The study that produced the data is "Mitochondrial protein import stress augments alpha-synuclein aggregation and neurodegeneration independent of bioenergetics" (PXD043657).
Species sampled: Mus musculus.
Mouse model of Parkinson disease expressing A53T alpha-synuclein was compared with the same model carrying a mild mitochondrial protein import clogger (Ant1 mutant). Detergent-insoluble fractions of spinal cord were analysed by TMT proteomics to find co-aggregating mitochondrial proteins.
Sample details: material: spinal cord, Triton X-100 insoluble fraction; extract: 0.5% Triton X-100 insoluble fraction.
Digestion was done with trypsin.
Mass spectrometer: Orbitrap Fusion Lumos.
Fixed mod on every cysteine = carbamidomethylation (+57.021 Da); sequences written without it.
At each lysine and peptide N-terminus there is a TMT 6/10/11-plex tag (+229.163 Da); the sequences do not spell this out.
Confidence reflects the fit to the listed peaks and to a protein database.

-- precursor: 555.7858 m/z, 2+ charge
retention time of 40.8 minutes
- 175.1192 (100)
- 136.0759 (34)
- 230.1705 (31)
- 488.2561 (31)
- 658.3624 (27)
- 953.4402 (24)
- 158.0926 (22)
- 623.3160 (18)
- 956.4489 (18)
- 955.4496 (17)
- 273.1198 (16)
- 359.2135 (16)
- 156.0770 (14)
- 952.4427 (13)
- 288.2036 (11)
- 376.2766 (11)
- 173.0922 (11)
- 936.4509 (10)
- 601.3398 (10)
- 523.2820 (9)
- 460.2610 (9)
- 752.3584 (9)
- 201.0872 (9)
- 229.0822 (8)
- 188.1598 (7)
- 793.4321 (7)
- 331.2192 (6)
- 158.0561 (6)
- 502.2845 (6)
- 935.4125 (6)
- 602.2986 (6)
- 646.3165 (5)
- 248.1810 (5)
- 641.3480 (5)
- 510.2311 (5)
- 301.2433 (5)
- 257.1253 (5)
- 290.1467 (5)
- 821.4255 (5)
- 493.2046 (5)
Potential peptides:
* EELGYDR, probability 0.99
Modifications: only the fixed ones; Molecular formula: C45[13C]4H76N11[15N]O17; Mass error: +1.3 ppm; Explained intensity: 64%; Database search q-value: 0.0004; Order not shown by the fragments: none
Explained peaks:
- 175.1192 (100) <y1>
- 136.0759 (34) <Y immonium>
- 230.1705 (31) <intact tag>
- 488.2561 (31) <b2>
- 658.3624 (27) <b4>
- 953.4402 (24) <unknown>
- 158.0926 (22) <y1-NH3>
- 623.3160 (18) <y5>
- 956.4489 (18) <unknown>
- 955.4496 (17) <unknown>
- 273.1198 (16) <y2-NH3>
- 359.2135 (16) <b1>
- 156.0770 (14) <unknown>
- 952.4427 (13) <unknown>
- 288.2036 (11) <unknown>
- 376.2766 (11) <unknown>
- 173.0922 (11) <unknown>
- 936.4509 (10) <b6>
- 601.3398 (10) <b3>
- 523.2820 (9) <unknown>
- 460.2610 (9) <a2>
- 752.3584 (9) <y6>
- 201.0872 (9) <unknown>
- 229.0822 (8) <unknown>
- 188.1598 (7) <unknown>
- 793.4321 (7) <a5>
- 331.2192 (6) <a1>
- 158.0561 (6) <unknown>
- 502.2845 (6) <unknown>
- 935.4125 (6) <unknown>
- 602.2986 (6) <unknown>
- 646.3165 (5) <unknown>
- 248.1810 (5) <unknown>
- 641.3480 (5) <unknown>
- 510.2311 (5) <y4>
- 301.2433 (5) <unknown>
- 257.1253 (5) <unknown>
- 290.1467 (5) <y2>
- 821.4255 (5) <b5>
- 493.2046 (5) <y4-NH3>